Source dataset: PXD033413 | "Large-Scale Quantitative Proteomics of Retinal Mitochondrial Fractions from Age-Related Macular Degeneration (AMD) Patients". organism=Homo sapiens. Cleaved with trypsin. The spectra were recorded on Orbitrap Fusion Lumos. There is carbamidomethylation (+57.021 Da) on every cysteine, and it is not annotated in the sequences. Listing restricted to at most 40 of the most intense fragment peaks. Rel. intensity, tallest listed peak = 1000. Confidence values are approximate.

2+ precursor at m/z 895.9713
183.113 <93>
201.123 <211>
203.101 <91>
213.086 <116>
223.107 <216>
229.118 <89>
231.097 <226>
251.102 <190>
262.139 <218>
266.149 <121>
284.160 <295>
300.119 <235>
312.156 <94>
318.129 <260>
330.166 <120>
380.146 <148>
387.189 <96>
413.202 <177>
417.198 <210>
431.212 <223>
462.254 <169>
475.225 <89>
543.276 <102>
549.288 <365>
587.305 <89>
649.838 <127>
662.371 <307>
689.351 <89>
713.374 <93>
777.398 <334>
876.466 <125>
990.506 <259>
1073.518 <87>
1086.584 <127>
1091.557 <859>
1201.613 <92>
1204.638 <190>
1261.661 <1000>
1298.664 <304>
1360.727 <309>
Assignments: {"y2+": 262.139, "y4+": 462.254, "y5+": 549.288, "y6+": 662.371, "y7+": 777.398, "y8+": 876.466, "y9+": 990.506, "y10+": 1091.557, "y11+": 1204.638, "y12+": 1261.661, "y13+": 1360.727, "b2+": 201.123, "b4+": 431.212, "b6+": 587.305, "b2-H2O+": 183.113, "b3-H2O+": 284.160, "b4-H2O+": 413.202, "int(TE-CO)": 203.101, "int(TE-H2O)": 213.086, "int(EV)": 229.118, "int(TE)": 231.097, "int(STE-H2O)": 300.119, "int(TEV-H2O)": 312.156, "int(STE)": 318.129, "int(TEV)": 330.166, "int(TEVG)": 387.189, "int(STEV)": 417.198}
Call: ISTEVGITNVDLSTVDK
Conf.: very strong, 98%
PTMs: none
Molecular formula: C76H131N19O30
Precursor mass error: -1.6 ppm
Matched intensity: 79%
Backbone bonds with an ion: 12 of 16
Protein match: Dolichyl-diphosphooligosaccharide--protein glycosyltransferase subunit 2 (RPN2, P04844)
Organism: Homo sapiens
Measured neutral mass: 1789.928 Da